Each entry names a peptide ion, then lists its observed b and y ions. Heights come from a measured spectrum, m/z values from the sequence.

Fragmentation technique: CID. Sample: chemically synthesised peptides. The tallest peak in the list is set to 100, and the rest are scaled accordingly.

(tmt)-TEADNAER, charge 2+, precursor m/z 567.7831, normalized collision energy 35
175.119	14 <y1>
245.124	2 <y4(2+)>
302.638	2 <y5(2+)>
304.162	2 <y2>
331.218	5 <b1>
338.156	5 <y6(2+)>
375.199	8 <y3>
402.678	4 <y7(2+)>
460.260	20 <b2>
489.242	100 <y4>
531.298	11 <b3>
604.269	5 <y5>
646.325	96 <b4>
675.306	15 <y6>
760.367	11 <b5>
804.348	7 <y7>
831.405	14 <b6>
960.447	30 <b7>

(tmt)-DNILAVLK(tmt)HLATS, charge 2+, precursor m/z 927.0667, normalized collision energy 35
345.197	17 <b1>
443.271	1 <y6(2+)>
459.240	12 <b2>
528.278	7 <y5>
572.324	17 <b3>
641.408	4 <y10(2+)>
663.431	26 <b8(2+)>
685.408	18 <b4>
731.961	65 <b9(2+)>
754.972	6 <y12(2+)>
756.445	29 <b5>
788.503	100 <b10(2+)>
824.022	93 <b11(2+)>
855.514	19 <b6>
874.545	68 <b12(2+)>
885.536	18 <y6>
968.598	8 <b7>
998.620	19 <y7>
1097.688	8 <y8>
1168.725	19 <y9>
1281.809	14 <y10>
1325.856	17 <b8>
1394.893	3 <y11>
1508.936	18 <y12>

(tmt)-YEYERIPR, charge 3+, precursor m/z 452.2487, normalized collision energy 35
136.589	7 <y2(2+)>
175.119	20 <y1>
193.132	2 <y3(2+)>
271.182	52 <y4(2+)>
272.172	32 <y2>
335.703	6 <y5(2+)>
385.256	23 <y3>
393.234	13 <b1>
417.235	100 <y6(2+)>
481.756	7 <y7(2+)>
485.745	67 <b5(2+)>
522.276	84 <b2>
541.357	5 <y4>
542.287	26 <b6(2+)>
590.814	24 <b7(2+)>
670.399	1 <y5>
685.339	25 <b3>
814.382	22 <b4>
833.463	1 <y6>

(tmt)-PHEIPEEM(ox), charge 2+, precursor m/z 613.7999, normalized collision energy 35
295.096	3 <y2>
464.282	3 <b2>
466.756	2 <b6(2+)>
521.191	81 <y4>
531.277	14 <b7(2+)>
593.324	33 <b3>
634.275	4 <y5>
706.409	100 <b4>
803.461	4 <b5>
932.504	9 <b6>
1061.547	7 <b7>

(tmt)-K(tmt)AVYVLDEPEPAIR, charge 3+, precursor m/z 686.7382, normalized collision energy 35
294.218	2 <b1(2+)>
329.736	7 <b2(2+)>
341.698	1 <y6(2+)>
379.270	13 <b3(2+)>
456.293	39 <y4>
460.802	25 <b4(2+)>
510.336	29 <b5(2+)>
566.878	26 <b6(2+)>
585.336	2 <y5>
587.428	1 <b1>
624.392	100 <b7(2+)>
658.465	2 <b2>
682.388	1 <y6>
688.913	3 <b8(2+)>
737.440	3 <b9(2+)>
757.534	3 <b3>
801.961	25 <b10(2+)>
811.431	22 <y7>
886.006	5 <b12(2+)>
920.597	3 <b4>
926.458	15 <y8>
942.548	2 <b13(2+)>
1019.665	3 <b5>
1039.542	9 <y9>
1132.749	1 <b6>
1138.610	3 <y10>
1247.776	1 <b7>
1301.674	4 <y11>
1376.819	3 <b8>

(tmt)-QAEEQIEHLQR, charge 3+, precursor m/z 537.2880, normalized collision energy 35
175.119	11 <y1>
277.164	27 <y4(2+)>
303.178	24 <y2>
341.685	8 <y5(2+)>
358.229	11 <b1>
398.227	16 <y6(2+)>
416.262	41 <y3>
429.266	29 <b2>
462.257	11 <y7(2+)>
526.778	19 <y8(2+)>
553.320	81 <y4>
558.308	66 <b3>
591.299	2 <y9(2+)>
597.801	46 <b8(2+)>
626.818	3 <y10(2+)>
654.343	21 <b9(2+)>
682.363	100 <y5>
687.351	45 <b4>
718.373	33 <b10(2+)>
795.447	37 <y6>
815.410	80 <b5>
923.506	4 <y7>
928.494	16 <b6>
1052.548	1 <y8>
1057.536	21 <b7>

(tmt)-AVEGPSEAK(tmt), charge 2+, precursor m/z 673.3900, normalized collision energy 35
301.207	38 <b1>
376.276	41 <y1>
380.724	1 <y5(2+)>
400.276	34 <b2>
409.234	4 <y6(2+)>
447.313	54 <y2>
473.756	6 <y7(2+)>
523.290	5 <y8(2+)>
529.318	88 <b3>
576.355	14 <y3>
586.340	38 <b4>
683.393	2 <b5>
760.440	38 <y5>
770.425	7 <b6>
817.462	100 <y6>
899.467	34 <b7>
946.504	45 <y7>
970.504	14 <b8>
1045.573	26 <y8>

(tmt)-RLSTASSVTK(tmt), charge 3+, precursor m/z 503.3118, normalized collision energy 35
188.642	1 <y1(2+)>
193.639	1 <b1(2+)>
239.165	2 <y2(2+)>
288.700	1 <y3(2+)>
293.697	3 <b3(2+)>
332.216	3 <y4(2+)>
344.221	6 <b4(2+)>
376.276	46 <y1>
379.740	8 <b5(2+)>
386.271	5 <b1>
411.250	5 <y6(2+)>
423.256	19 <b6(2+)>
461.774	10 <y7(2+)>
466.772	52 <b7(2+)>
477.323	100 <y2>
499.355	1 <b2>
516.306	22 <b8(2+)>
561.832	2 <y9(2+)>
566.830	14 <b9(2+)>
576.392	25 <y3>
586.387	3 <b3>
663.424	13 <y4>
687.435	2 <b4>
750.456	7 <y5>
758.472	5 <b5>
821.493	4 <y6>
845.504	2 <b6>
932.536	6 <b7>
1031.605	2 <b8>

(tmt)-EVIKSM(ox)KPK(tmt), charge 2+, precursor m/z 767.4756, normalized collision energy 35
359.213	2 <b1>
376.276	31 <y1>
458.281	1 <b2>
473.328	14 <y2>
482.297	2 <y6(2+)>
531.315	1 <b7(2+)>
538.839	3 <y7(2+)>
571.365	3 <b3>
579.841	1 <b8(2+)>
588.373	8 <y8(2+)>
601.423	2 <y3>
699.460	100 <b4>
748.459	4 <y4>
835.491	78 <y5>
963.586	3 <y6>
1061.623	4 <b7>
1076.670	1 <y7>
1158.675	27 <b8>
1175.738	5 <y8>

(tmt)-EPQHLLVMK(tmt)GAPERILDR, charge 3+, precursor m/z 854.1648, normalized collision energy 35
359.213	9 <b1>
417.737	1 <b5(2+)>
523.813	2 <b7(2+)>
584.324	2 <b3>
672.415	2 <y5>
721.383	2 <b4>
757.937	3 <y11(2+)>
767.963	4 <b9(2+)>
796.473	52 <b10(2+)>
801.458	4 <y6>
807.472	2 <y12(2+)>
831.992	13 <b11(2+)>
834.467	27 <b5>
880.518	1 <b12(2+)>
920.556	2 <y14(2+)>
945.040	10 <b13(2+)>
947.551	2 <b6>
989.085	1 <y15(2+)>
1023.090	3 <b14(2+)>
1046.620	2 <b7>
1079.632	2 <b15(2+)>
1101.641	37 <y17(2+)>
1136.174	3 <b16(2+)>
1177.660	1 <b8>
1193.688	100 <b17(2+)>
1534.918	1 <b9>